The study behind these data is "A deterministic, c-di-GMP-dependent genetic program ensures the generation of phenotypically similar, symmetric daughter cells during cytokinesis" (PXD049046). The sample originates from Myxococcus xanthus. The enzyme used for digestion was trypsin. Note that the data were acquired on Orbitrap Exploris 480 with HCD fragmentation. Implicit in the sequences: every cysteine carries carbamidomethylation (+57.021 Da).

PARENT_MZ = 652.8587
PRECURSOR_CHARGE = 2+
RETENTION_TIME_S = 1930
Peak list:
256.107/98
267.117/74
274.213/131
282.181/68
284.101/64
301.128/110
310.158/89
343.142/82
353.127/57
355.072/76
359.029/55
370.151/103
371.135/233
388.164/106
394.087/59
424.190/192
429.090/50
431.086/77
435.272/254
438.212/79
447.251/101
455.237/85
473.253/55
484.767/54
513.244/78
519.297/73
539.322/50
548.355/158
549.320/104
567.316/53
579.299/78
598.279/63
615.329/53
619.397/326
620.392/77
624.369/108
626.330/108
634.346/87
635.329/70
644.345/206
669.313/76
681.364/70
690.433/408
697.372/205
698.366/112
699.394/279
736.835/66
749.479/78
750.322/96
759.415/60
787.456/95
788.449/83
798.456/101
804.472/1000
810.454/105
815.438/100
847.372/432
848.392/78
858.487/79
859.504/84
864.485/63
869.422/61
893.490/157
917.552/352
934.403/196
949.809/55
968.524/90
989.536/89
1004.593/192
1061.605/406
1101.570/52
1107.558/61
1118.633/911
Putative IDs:
* WGGSINAAIFLR (firm)
Modified residues: none
Elemental formula: C61H93N17O15
Precursor error: -0.7 ppm
Bond coverage: 9 of 11
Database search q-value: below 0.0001
From protein: Probable cytosol aminopeptidase (pepA, A0AAE6G379)
Taxon: Myxococcus xanthus
Measured neutral mass: 1303.703 Da
Residues the ladder does not order: F10-R12
Fragment assignments:
b3 301.128
b4-H2O 370.151
b4 388.164
y3 435.272
y4 548.355
y5 619.397
prec-NH3++ 644.345
y6 690.433
y7-NH3 787.456
y7 804.472
y8 917.552
y9 1004.593
y10 1061.605
y11 1118.633
Likely interfering peptide: HVFELALTLSPGSAECAR, charge 3, m/z 653.33; its peaks: b4 513.244, b5 626.330, b6 697.372, y7 750.322, b7 810.454, y8 847.372, y9 934.403